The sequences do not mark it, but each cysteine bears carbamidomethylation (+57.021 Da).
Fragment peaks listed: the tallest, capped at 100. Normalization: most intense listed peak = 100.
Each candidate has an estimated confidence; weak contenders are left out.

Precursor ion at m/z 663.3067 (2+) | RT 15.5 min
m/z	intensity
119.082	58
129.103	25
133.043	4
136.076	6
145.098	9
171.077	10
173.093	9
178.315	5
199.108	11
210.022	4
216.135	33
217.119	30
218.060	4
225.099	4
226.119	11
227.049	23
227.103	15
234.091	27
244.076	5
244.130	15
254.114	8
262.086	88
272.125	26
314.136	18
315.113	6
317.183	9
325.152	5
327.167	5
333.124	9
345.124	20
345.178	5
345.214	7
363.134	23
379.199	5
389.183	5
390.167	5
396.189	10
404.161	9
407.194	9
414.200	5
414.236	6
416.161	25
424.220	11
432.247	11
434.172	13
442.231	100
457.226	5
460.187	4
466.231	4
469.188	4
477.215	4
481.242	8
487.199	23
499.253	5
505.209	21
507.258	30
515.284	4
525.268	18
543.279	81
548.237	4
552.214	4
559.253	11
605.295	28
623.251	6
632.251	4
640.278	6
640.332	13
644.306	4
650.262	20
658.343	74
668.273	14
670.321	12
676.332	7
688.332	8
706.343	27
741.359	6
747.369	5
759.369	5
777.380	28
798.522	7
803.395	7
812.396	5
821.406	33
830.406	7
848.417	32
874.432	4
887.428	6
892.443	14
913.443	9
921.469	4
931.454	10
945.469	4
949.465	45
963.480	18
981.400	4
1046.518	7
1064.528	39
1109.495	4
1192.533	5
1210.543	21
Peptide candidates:
- TCTAAYPESKTP	almost certain, 99%
PTMs: only the fixed ones | Elemental formula: C56H88N14O21S | Monoisotopic mass: 1324.5969 Da | Precursor mass error: +1.5 ppm | Intensity explained: 63% | Backbone bonds with an ion: 9 of 11 | Organism: Homo sapiens | Cleavage: one end was not made by the enzyme | Residues the ladder does not order: T1-C2, P7-E8
Identified fragments: imm(C(cam)) 133.043, imm(Y) 136.076, int. TA-CO 145.098, int. TA 173.093, y2-H2O 199.108, int. SK 216.135, y2 217.119, int. TAA-H2O 226.119, int. PE 227.103, a2 234.091, b2-H2O 244.076, int. TAA 244.130, b2 262.086, int. PES 314.136, int. CTA-H2O 315.113, int. SKT 317.183, int. ESK-H2O 327.167, int. CTA 333.124, b3-H2O 345.124, int. ESK 345.178, y3 345.214, b3 363.134, int. YPE 390.167, int. CTAA 404.161, int. TAAY 407.194, y4-H2O 414.236, b4-H2O 416.161, y4 432.247, b4 434.172, int. PESK 442.231, a5 477.215, b5-H2O 487.199, b5 505.209, y5-H2O 543.279, a6 640.278, y6-H2O 640.332, b6-H2O 650.262, y6 658.343, b6 668.273, y7-H2O 803.395, y7 821.406, y8-H2O 874.432, y8 892.443, y9-H2O 945.469, y9 963.480, b9 981.400, y10-H2O 1046.518, y10 1064.528, b10 1109.495, b11-H2O 1192.533, b11 1210.543

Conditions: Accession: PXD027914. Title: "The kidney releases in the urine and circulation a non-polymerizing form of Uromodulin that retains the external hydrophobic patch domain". Sample species: Homo sapiens. Experimental condition: method: Orbitrap Fusion Lumos, chymotrypsin digest, EThcD. Enzyme: chymotrypsin. Frag. method: HCD.